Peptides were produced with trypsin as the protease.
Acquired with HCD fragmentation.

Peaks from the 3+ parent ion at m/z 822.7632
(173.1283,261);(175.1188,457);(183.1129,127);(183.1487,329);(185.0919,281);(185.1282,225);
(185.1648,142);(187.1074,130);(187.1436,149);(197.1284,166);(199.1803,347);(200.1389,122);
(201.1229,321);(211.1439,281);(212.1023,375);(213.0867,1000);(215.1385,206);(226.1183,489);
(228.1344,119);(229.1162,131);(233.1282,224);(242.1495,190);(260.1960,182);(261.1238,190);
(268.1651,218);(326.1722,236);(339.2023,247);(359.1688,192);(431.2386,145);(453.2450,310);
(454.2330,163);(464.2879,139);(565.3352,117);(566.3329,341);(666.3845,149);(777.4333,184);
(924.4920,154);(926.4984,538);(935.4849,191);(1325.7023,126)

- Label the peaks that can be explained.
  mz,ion
260.1960,y2 +LK
464.2879,y4 +GF
565.3352,y5 +T
666.3845,y6 +T
926.4984,y8 +PY
211.1439,b2 +IP
339.2023,b3 +Q
566.3329,b5 +LN
777.4333,b7 +PN
924.4920,b8 +F
183.1487,a2
326.1722,int. PDI
359.1688,int. PNF
453.2450,int. PQLN
454.2330,int. PDIQ

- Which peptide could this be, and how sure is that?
  1. IPQLNPNFYPDIQPYTTGFLK, probability 0.99